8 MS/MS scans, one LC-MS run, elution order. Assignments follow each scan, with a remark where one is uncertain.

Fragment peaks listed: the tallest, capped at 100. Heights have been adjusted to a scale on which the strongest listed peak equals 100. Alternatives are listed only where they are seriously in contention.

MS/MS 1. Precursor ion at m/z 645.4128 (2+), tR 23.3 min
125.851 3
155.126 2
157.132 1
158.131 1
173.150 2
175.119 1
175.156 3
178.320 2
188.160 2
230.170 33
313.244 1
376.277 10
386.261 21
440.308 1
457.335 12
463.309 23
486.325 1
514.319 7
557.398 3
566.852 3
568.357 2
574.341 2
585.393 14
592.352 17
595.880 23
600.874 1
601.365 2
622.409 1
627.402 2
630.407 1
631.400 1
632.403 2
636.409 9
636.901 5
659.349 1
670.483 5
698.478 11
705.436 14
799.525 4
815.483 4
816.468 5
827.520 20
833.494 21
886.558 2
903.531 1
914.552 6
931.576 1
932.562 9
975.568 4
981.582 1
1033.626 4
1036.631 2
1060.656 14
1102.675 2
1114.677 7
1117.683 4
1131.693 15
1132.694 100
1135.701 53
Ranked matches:
1. [+229.1629]-KVGALESK[+229.1629]: 50%
2. K[+229.1629]VGALESK[+229.1629]: 40%
These differ only in where the modification sits.
Peak annotations for the leading candidate:
mz,ion
230.170,tag ion
463.309,y2
833.494,y6
827.520,b6
592.352,y3
705.436,y4
585.393,b4
457.335,b2
698.478,b5
376.277,y1
932.562,y7
636.409,precursor-H2O²⁺
914.552,b7
636.901,precursor-NH3²⁺
816.468,y6-NH3
670.483,a5
815.483,y6-H2O
799.525,a6
557.398,a4
574.341,y3-H2O
886.558,a7
440.308,b2-NH3

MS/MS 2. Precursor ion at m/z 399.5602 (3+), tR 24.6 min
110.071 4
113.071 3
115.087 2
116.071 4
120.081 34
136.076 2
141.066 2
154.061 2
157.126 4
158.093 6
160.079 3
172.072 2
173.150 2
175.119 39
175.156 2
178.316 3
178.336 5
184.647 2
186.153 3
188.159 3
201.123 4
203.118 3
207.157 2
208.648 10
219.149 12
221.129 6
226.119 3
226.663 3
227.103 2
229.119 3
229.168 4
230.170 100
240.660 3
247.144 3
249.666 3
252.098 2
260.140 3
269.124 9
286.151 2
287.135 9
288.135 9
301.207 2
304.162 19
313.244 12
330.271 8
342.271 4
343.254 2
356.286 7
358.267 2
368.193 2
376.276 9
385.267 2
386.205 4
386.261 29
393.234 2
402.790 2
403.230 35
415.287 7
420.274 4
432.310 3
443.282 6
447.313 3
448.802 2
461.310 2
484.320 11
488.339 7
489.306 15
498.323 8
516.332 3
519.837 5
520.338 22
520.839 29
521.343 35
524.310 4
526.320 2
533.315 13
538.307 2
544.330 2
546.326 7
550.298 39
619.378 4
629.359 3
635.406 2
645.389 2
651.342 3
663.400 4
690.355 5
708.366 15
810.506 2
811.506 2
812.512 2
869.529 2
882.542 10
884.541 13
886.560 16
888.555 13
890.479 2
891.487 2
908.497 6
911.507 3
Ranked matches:
1. MK[+229.1629]GTFVER: 99%
Mods: a TMT 6/10/11-plex tag on K2; Order not shown by the fragments: none
Peak annotations:
mz,ion
230.170,tag ion
550.298,y4
175.119,y1
403.230,y3
120.081,Imm-F
304.162,y2
708.366,y6
489.306,b2
533.315,y7²⁺
287.135,y2-NH3
498.323,internal K[+229.1629]GT-H2O
546.326,b3
158.093,y1-NH3
690.355,y6-H2O
524.310,y7-H2O²⁺
386.205,y3-NH3
663.400,internal K[+229.1629]GTF
651.342,y5
516.332,internal K[+229.1629]GT
629.359,b4-H2O
461.310,a2
286.151,y2-H2O

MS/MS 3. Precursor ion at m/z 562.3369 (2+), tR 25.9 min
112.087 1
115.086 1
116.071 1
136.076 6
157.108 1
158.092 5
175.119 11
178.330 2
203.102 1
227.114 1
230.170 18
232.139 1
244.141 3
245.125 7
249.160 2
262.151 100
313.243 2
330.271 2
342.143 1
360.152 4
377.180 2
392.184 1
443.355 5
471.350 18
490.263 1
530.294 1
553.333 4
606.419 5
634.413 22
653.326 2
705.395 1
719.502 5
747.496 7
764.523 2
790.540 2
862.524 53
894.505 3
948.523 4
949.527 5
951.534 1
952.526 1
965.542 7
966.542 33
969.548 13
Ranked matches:
1. K[+229.1629]LYIDSR: 70%
Peak annotations:
mz,ion
262.151,y2
862.524,b5
634.413,b3
471.350,b2
230.170,tag ion
175.119,y1
245.125,y2-NH3
747.496,b4
136.076,Imm-Y
606.419,a3
158.092,y1-NH3
719.502,a4
443.355,a2
553.333,precursor-H2O²⁺
360.152,y3-NH3
244.141,y2-H2O
330.271,a1
377.180,y3
653.326,y5
392.184,internal YID
490.263,y4
157.108,y1-H2O
112.087,Imm-R-NH3

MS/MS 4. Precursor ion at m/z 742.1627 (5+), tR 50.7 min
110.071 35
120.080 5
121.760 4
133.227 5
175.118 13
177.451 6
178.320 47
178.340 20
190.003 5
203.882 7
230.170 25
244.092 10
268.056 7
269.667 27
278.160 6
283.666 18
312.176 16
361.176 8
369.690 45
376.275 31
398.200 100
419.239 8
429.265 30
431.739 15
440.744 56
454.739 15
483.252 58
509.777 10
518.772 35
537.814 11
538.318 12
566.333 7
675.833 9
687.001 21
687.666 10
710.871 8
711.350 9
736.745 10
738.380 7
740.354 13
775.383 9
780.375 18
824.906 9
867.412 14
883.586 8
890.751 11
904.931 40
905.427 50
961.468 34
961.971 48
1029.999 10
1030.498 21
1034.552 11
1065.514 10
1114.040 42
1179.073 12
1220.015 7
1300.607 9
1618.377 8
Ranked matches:
1. [+229.1629]-AQHGDGLGAAGGEEPAHIC[+57.0215]VEC[+57.0215]GEGFVQGAALRR selected as M+1: 99%
Mods: a TMT 6/10/11-plex tag on the N-terminus, carbamidomethylation on C19 and carbamidomethylation on C22; Order not shown by the fragments: A1-Q2, A10-E13, C22-E24, G25-R33
Peak annotations:
mz,ion
398.200,b6²⁺
483.252,b8²⁺
905.427,y16²⁺+i
961.971,y17²⁺+i
369.690,b5²⁺
1114.040,y20²⁺
904.931,y16²⁺
110.071,Imm-H
518.772,b9²⁺
961.468,y17²⁺
429.265,b2
230.170,tag ion
687.001,y18³⁺
1030.498,y18²⁺+i
283.666,b3²⁺
780.375,b15-NH3²⁺
312.176,b4²⁺
454.739,b7²⁺
740.354,b14²⁺
175.118,y1
538.318,y10²⁺+i
890.751,y25³⁺
537.814,y10²⁺
1029.999,y18²⁺
1065.514,y19²⁺
244.092,internal GGE
675.833,b13²⁺
824.906,y15²⁺
775.383,y14²⁺
710.871,y13²⁺
361.176,b5-NH3²⁺
419.239,internal PAHI
566.333,b3
738.380,b5
120.080,Imm-F

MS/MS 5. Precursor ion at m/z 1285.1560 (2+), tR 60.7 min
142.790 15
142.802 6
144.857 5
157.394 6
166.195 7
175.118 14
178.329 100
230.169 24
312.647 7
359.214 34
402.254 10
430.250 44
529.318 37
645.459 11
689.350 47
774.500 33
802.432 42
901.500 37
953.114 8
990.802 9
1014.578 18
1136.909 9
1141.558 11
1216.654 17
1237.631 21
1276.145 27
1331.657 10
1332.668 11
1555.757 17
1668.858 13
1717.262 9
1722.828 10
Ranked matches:
1. [+229.1629]-EAVC[+57.0215]IVLSDDTC[+57.0215]SDEK[+229.1629]IR selected as M+1: 99%
Mods: a TMT 6/10/11-plex tag on the N-terminus, carbamidomethylation on C4, carbamidomethylation on C12 and a TMT 6/10/11-plex tag on K16; Order not shown by the fragments: S8-D9, T11-D14, K16-I17
Peak annotations:
mz,ion
689.350,b4
430.250,b2
802.432,b5
529.318,b3
901.500,b6
359.214,b1
774.500,y4
1276.145,precursor-NH3²⁺
230.169,tag ion
1237.631,y8
1014.578,b7
1216.654,b9
175.118,y1
645.459,y3
1332.668,b10+i
1331.657,b10
402.254,a2

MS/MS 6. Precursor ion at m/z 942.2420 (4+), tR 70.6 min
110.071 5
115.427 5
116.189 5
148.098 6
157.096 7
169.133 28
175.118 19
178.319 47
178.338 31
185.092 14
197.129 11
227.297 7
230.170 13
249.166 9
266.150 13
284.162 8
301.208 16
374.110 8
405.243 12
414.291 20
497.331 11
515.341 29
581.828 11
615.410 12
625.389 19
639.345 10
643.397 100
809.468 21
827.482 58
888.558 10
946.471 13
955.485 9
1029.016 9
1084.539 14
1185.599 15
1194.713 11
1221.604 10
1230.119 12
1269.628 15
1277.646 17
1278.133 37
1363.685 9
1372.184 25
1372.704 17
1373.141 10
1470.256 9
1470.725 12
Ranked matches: unassigned

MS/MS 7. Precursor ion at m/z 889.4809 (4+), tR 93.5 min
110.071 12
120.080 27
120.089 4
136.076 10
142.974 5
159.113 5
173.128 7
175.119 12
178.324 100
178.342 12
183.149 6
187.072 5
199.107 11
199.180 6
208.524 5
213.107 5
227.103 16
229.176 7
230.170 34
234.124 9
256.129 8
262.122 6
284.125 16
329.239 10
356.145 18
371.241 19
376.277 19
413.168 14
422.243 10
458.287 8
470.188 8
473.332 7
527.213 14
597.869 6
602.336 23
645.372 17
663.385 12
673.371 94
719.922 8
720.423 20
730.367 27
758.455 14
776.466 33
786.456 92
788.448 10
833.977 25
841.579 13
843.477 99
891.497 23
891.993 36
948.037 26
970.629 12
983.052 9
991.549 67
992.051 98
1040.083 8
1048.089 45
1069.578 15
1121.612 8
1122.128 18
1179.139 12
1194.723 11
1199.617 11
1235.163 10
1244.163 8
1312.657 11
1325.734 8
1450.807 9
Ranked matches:
1. [+229.1629]-VESGALGPEENFLSLDDILMSHEK[+229.1629]LPVR selected as M+1: 99%
Mods: a TMT 6/10/11-plex tag on the N-terminus and a TMT 6/10/11-plex tag on K24; Order not shown by the fragments: S3-G4, P8-E9, E10-N11, S21-H22, K24-L25, P26-V27
Peak annotations:
mz,ion
843.477,b7
992.051,y15²⁺+i
673.371,b5
786.456,b6
991.549,y15²⁺
1048.089,y16²⁺
891.993,y13²⁺+i
230.170,tag ion
776.466,y11²⁺
120.080,Imm-F
948.037,y14²⁺
833.977,y12²⁺
602.336,b4
891.497,y13²⁺
720.423,y10²⁺+i
371.241,y3
356.145,internal PEE
227.103,internal PE
284.125,internal GPE
1069.578,b9
413.168,internal GPEE
841.579,y5
175.119,y1
970.629,y6
110.071,Imm-H
663.385,y9²⁺
1194.723,y8
199.107,internal PE-CO
1312.657,b11
329.239,b1
983.052,y15-NH3²⁺
1121.612,y17²⁺
719.922,y10²⁺
470.188,internal PEEN
458.287,b2
1325.734,y9
597.869,y8²⁺

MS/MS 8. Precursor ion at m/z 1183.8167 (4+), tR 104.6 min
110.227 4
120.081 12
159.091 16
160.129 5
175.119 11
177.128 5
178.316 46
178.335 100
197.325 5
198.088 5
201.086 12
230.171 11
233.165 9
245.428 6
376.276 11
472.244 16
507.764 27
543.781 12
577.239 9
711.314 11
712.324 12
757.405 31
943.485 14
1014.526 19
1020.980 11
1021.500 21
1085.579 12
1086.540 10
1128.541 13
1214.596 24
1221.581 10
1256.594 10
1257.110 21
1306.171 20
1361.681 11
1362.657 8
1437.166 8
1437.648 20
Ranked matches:
1. [+229.1629]-AQAEQWAAEFIQQQGTSDAWVDQFTRPVNTSALDMEFER selected as M+2: 60%
2. [+229.1629]-AQAEQWAAEFIQQQGTSDAWVDQFTRPVN[+0.9840]TSALDMEFER selected as M+1: 20%
3. [+229.1629]-AQAEQWAAEFIQQQGTSDAWVDQ[+0.9840]FTRPVNTSALDMEFER selected as M+1: 10%
Deamidation and a 13C precursor both add about 1 Da.
Peak annotations for the leading candidate:
mz,ion
757.405,b5
1214.596,b9
1014.526,b7
159.091,Imm-W
943.485,b6
1085.579,b8
120.081,Imm-F
1361.681,b10
711.314,y5
175.119,y1
230.171,tag ion
1020.980,y17²⁺
1256.594,y21²⁺

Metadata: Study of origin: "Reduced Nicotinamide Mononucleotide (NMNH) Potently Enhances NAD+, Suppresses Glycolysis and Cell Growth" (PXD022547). Taxon: Homo sapiens. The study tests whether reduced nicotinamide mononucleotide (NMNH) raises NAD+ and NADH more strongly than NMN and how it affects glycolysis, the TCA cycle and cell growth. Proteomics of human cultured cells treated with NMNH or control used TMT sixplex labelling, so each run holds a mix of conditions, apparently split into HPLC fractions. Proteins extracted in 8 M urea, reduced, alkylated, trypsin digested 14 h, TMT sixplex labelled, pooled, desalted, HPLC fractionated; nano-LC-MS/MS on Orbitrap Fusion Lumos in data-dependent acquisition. Sample details: material: cultured cells. Protease used: trypsin. Spectra were acquired by HCD fragmentation; the instrument was Orbitrap Fusion Lumos.